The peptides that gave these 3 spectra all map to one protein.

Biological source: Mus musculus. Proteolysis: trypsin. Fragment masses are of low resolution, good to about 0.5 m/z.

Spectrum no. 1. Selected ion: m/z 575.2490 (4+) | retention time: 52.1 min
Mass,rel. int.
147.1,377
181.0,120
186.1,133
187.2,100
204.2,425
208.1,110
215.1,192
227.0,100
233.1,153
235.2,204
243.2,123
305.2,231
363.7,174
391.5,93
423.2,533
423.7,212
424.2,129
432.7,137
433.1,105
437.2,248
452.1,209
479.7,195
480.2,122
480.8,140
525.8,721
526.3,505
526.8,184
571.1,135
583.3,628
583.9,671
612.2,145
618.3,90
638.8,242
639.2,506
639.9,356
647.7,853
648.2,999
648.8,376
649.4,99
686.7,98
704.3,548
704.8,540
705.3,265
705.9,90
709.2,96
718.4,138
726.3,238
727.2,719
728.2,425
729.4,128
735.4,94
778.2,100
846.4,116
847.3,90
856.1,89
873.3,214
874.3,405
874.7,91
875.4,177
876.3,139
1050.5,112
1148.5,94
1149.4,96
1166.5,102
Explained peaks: 147.1 y1, 186.1 y2-H2O, 204.2 y2, 208.1 b2-H2O, 233.1 y4^2, 235.2 b4^2, 305.2 y3, 452.1 b4-NH3, 525.8 y9^2, 571.1 precursor-H2O^4, 583.3 y10^2, 612.2 b5-NH3 or b15^3, 648.2 y11^2, 704.3 y12^2, 726.3 b6-H2O, 727.2 b6-NH3, 728.2 b6-NH3 M+1, 735.4 y6, 778.2 y13^2, 846.4 y7-H2O, 873.3 b7-H2O, 874.3 b7-NH3, 1050.5 y9
Candidates:
1. QPKDC(cam)DFLEDGEERNC(cam)TGK	99%

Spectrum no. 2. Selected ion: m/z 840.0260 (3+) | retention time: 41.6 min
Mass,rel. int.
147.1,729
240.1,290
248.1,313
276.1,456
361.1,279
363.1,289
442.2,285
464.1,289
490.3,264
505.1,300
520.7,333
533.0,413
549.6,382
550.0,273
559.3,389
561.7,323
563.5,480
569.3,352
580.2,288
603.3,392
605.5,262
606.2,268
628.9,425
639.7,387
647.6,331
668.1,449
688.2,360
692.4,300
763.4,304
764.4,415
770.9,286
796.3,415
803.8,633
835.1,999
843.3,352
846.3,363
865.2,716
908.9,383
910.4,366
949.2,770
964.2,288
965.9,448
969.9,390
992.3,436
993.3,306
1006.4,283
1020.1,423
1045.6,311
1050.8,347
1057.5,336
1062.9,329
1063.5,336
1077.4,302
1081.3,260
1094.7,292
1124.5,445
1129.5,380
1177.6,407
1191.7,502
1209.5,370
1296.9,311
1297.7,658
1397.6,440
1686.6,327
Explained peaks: 147.1 y1, 248.1 a2, 276.1 b2 or y2, 363.1 y3, 580.2 y15-H2O^3, 605.5 y10^2 or b15^3, 843.3 b14^2, 846.3 b7-H2O, 992.3 b8, 993.3 b8 M+1, 1209.5 y10, 1397.6 y12
Candidates:
1. DC(cam)SREDTQETSFNDKQDVSEK	99%

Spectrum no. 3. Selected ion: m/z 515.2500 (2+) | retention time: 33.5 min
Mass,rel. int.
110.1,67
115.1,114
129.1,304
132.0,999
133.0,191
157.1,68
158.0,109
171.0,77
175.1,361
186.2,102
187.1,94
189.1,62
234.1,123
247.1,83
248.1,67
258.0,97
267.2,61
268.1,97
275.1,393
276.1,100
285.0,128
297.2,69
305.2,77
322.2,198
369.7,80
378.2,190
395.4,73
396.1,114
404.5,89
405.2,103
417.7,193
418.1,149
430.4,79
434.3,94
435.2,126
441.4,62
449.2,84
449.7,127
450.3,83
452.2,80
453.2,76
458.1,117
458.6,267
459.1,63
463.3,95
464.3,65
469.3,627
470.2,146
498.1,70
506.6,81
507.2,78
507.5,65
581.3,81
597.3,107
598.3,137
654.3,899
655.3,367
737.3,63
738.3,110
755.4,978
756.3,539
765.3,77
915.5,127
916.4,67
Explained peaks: 157.1 y1-H2O, 175.1 y1, 247.1 a2, 258.0 b2-NH3, 275.1 b2, 305.2 y2-NH3, 322.2 y2, 378.2 y6^2, 452.2 y3-NH3, 469.3 y3, 470.2 y3 M+1, 597.3 y4, 654.3 y5, 655.3 y5 M+1, 737.3 y6-H2O, 755.4 y6, 756.3 y6 M+1, 915.5 y7, 916.4 y7 M+1
Candidates:
1. NC(cam)TGKFFR	99%

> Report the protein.
Neutrophilic granule protein (Ngp, O08692).

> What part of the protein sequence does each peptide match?
QPKDCDFLEDGEERNCTGK (83-101), NCTGKFFR (97-104), DCSREDTQETSFNDKQDVSEK (118-138).

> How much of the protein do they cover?
26% (43 of 167 residues).